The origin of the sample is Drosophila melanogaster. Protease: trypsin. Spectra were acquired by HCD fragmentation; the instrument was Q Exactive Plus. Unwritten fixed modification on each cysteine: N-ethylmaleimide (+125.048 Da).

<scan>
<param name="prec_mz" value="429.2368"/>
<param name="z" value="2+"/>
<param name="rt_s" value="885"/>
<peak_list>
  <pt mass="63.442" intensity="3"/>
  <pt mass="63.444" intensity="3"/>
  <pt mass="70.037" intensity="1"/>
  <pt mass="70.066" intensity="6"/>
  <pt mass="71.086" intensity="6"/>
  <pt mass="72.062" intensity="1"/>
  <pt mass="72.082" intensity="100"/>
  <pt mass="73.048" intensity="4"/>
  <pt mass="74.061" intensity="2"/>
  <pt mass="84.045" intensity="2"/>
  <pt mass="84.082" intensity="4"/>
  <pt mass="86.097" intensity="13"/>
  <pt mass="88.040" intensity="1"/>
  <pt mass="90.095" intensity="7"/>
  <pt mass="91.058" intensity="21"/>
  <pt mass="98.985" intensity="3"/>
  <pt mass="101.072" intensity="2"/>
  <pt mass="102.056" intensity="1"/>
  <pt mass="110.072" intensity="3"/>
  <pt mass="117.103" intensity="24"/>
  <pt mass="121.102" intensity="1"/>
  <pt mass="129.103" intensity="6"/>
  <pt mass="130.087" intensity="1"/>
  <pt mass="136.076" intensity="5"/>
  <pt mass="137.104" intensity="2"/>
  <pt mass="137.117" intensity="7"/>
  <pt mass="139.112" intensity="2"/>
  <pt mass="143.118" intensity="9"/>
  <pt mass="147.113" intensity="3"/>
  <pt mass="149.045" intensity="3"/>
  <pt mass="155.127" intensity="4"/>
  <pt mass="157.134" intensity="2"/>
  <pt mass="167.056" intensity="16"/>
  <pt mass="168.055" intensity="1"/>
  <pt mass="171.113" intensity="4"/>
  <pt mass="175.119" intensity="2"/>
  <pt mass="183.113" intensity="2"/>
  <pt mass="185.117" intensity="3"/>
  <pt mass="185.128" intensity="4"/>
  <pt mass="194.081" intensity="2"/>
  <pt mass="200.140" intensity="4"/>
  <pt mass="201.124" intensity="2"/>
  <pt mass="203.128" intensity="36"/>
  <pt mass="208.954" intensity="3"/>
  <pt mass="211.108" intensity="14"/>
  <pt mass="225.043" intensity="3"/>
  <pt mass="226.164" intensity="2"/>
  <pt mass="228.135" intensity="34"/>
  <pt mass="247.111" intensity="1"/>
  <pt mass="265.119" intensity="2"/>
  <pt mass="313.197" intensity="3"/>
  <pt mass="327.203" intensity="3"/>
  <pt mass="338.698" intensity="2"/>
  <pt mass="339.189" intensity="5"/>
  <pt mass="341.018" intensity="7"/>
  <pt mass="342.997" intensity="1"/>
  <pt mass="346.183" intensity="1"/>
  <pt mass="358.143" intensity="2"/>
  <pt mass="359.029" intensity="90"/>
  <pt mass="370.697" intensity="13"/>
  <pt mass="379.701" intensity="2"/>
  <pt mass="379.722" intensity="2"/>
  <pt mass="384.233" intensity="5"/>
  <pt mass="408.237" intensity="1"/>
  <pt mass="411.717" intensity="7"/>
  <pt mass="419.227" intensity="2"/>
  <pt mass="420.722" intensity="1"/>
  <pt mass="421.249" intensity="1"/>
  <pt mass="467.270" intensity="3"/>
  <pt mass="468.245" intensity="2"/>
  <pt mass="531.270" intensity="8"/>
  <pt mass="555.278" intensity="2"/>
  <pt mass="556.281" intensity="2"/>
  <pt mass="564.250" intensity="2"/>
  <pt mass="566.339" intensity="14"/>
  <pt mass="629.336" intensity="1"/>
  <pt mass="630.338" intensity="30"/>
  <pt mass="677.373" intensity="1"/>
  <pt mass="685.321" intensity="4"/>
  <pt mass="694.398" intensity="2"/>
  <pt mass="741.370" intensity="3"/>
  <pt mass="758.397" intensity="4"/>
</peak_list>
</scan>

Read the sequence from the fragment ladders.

For precursor m/z 429.2368 and charge 2+: neutral mass 856.459 Da.

The y ions, taken from the C-terminus, build up from water plus a proton (19.018):
y1 155.127: +136.109 = K(+8.01)
y2 226.164: +71.037 = A
y3 313.197: +87.033 = S
y4 384.233: +71.036 = A
y5 531.270: +147.037 = M(+15.99)
y6 630.338: +99.068 = V
y7 758.397: +128.059 = Q
The gap from the last y ion to the whole peptide (MH+) is 99.07, which corresponds to V

b series (read from the N-terminus; start 1.007, a proton):
b2 228.135: +227.128 = possibly A + R, or L/I + N, or Q + V
b3 327.203: +99.068 = V

Match = VQVM[Oxidation]ASAK[Label:13C(6)15N(2)], mass (calc.) = 856.457 Da.

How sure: 0.99
Identified fragments:
immonium V 72.082
b2 228.135
y6 630.338
y6-CH4SO 566.339
b2-NH3 211.108
y7-H2O^2 370.697
y5 531.270
y1-H2O 137.117
y4 384.233
y1 155.127
y7 758.397
a2 200.140
y3 313.197
y7-NH3 741.370
y5-CH4SO 467.270
b3 327.203
immonium Q-NH3 84.045
y2 226.164
immonium Q 101.072
y7-CH4SO 694.398
y7^2 379.701
p-NH3^2 420.722